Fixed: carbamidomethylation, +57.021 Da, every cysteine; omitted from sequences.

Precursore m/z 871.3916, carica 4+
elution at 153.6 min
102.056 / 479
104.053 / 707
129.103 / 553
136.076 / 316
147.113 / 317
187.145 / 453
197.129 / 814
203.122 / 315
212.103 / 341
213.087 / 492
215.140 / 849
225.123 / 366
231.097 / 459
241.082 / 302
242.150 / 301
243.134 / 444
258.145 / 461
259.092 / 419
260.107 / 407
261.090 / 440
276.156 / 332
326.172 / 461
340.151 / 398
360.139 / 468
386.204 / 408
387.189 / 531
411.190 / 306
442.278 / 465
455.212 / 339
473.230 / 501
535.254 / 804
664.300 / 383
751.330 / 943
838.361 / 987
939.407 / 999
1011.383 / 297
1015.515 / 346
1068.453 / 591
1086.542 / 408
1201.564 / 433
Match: LTEELQTVEN(deam)GYHDNPTLEVMETSSEMQEK (leaning); alternatively LTEELQTVENGYHDN(deam)PTLEVMETSSEMQEK (doubtful); alternatively LTEELQ(deam)TVENGYHDNPTLEVMETSSEMQEK (doubtful)
From protein: Podocalyxin (PODXL, O00592); Protein positions: 496-525; Observed mass: 3481.537 Da
Peak identities for the leading candidate: 147.113 is y1, 276.156 is y2, 535.254 is y4, 664.300 is y5, 751.330 is y6, 838.361 is y7, 939.407 is y8, 1068.453 is y9, 215.140 is b2, 473.230 is b4, 129.103 is y1-H2O, 258.145 is y2-H2O, 386.204 is y3-H2O, 387.189 is y3-NH3, 197.129 is b2-H2O, 326.172 is b3-H2O, 455.212 is b4-H2O, 187.145 is a2, 212.103 is internal-NP, 213.087 is internal-TE-H2O, 225.123 is internal-EL-H2O, 231.097 is internal-TE, 241.082 is internal-EE-H2O, 242.150 is internal-LQ, 243.134 is internal-EL, 259.092 is internal-EE, 260.107 is internal-MQ, 261.090 is internal-ME, 360.139 is internal-TEE, 102.056 is imm E, 104.053 is imm M, 136.076 is imm Y

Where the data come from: Taxon: Homo sapiens. Sample conditions: strain: HUVEC (primary human umbilical vein endothelial cells); material: endothelial cells; treatment: interleukin 1-beta; extract: cytoplasmic fraction; method: Q Exactive, data-dependent acquisition, label-free. Protein digestion was performed with trypsin. Peptide fragmentation: HCD.